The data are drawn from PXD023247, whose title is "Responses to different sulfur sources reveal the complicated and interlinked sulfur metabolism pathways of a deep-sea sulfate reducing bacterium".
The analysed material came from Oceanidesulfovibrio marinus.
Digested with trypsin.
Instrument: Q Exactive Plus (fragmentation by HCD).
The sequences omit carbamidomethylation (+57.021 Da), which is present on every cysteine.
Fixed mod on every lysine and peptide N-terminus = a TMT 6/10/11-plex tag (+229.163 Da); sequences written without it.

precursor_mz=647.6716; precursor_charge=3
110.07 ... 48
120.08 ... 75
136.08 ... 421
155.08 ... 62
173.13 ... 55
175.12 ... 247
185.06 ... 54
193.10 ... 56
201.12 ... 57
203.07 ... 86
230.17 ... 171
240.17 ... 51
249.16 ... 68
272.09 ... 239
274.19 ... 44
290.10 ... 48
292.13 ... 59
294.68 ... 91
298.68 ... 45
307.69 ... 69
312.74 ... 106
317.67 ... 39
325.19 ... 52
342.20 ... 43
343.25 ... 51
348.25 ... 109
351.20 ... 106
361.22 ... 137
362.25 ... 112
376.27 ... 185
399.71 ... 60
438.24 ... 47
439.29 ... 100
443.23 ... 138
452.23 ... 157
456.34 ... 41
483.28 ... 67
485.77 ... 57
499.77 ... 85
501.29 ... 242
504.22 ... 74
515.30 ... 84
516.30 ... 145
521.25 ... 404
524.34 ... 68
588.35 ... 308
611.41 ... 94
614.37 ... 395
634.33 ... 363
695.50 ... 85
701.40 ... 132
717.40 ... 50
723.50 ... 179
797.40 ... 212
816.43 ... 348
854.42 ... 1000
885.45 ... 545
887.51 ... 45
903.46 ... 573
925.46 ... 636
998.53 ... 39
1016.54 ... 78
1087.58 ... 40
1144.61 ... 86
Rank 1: PSSISDSLAGYICSVR
ID confidence: firm
PTMs: only the fixed ones
Formula: C80[13C]4H138N21[15N]O28S
Monoisotopic mass: 1939.9876 Da
Mass error: +2.8 ppm
Backbone bonds with an ion: 13 of 15
Protein match: MmgE/PrpD family protein (DQK91_02570, A0A6P1ZNL8)
Protein's organism: Oceanidesulfovibrio marinus
Labelled peaks:
y1	175.12
y2	274.19
y3	361.22
y4	521.25
y5	634.33
y5 2+	317.67
y6	797.40
y7	854.42
y8	925.46
b3	501.29
b4	614.37
b5	701.40
b6	816.43
b7	903.46
b8	1016.54
b9	1087.58
b10	1144.61
y4-NH3	504.22
b3-H2O	483.28
b7-H2O	885.45
b8-H2O	998.53
int. SI-CO	173.13
int. SD-H2O	185.06
int. SI	201.12
int. SD	203.07
int. SDS-H2O	272.09
int. SDS	290.10
int. AGY	292.13
imm Y	136.08
tag ion	230.17